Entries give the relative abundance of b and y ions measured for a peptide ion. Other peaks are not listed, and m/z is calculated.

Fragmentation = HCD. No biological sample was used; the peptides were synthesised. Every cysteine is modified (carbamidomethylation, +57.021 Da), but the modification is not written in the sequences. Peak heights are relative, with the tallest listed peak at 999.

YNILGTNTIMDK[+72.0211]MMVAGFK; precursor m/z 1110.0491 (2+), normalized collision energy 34
-----
147.113 : 47 y1
278.114 : 999 b2
294.181 : 37 y2
351.203 : 100 y3
391.198 : 205 b3
422.240 : 192 y4
504.282 : 11 b4
521.308 : 100 y5
561.303 : 5 b5
652.349 : 103 y6
662.351 : 6 b6
783.389 : 82 y7
784.378 : 30 b13++
858.412 : 8 y15++
877.441 : 6 b8
983.505 : 89 y8
1098.532 : 70 y9
1229.573 : 127 y10
1236.593 : 4 b11
1342.657 : 58 y11
1443.704 : 39 y12
1557.747 : 29 y13
1658.795 : 14 y14
1698.790 : 22 b14
1715.817 : 52 y15
1828.901 : 14 y16
-----

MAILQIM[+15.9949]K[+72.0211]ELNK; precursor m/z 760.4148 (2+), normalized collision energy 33
-----
147.113 : 139 y1
203.085 : 999 b2
261.156 : 231 y2
316.169 : 716 b3
374.240 : 156 y3
429.253 : 86 b4
482.263 : 34 y7++
503.282 : 131 y4
546.292 : 25 y8++
557.312 : 60 b5
602.834 : 39 y9++
670.396 : 19 b6
703.398 : 205 y5
817.431 : 15 b7
850.434 : 311 y6
963.518 : 425 y7
1091.577 : 400 y8
1146.590 : 17 b9
1204.661 : 307 y9
1317.745 : 50 y10
1388.782 : 15 y11
-----

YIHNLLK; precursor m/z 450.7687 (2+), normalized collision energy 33
-----
147.113 : 789 y1
244.166 : 53 y4++
260.197 : 210 y2
277.155 : 76 b2
312.695 : 578 y5++
321.174 : 32 b5++
369.237 : 180 y6++
373.281 : 100 y3
414.214 : 240 b3
487.324 : 439 y4
528.257 : 373 b4
624.383 : 999 y5
641.341 : 333 b5
737.467 : 176 y6
-----

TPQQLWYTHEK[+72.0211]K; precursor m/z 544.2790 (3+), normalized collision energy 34
-----
147.113 : 638 y1
199.108 : 297 b2
307.169 : 413 y4++
327.166 : 86 b3
347.229 : 749 y2
357.693 : 234 y5++
439.224 : 203 y6++
455.225 : 199 b4
476.271 : 324 y3
532.264 : 327 y7++
568.309 : 201 b5
588.806 : 190 y8++
613.330 : 999 y4
652.835 : 118 y9++
714.378 : 956 y5
716.865 : 130 y10++
754.388 : 68 b6
765.391 : 110 y11++
877.441 : 968 y6
1063.521 : 525 y7
1176.605 : 223 y8
1304.663 : 56 y9
-----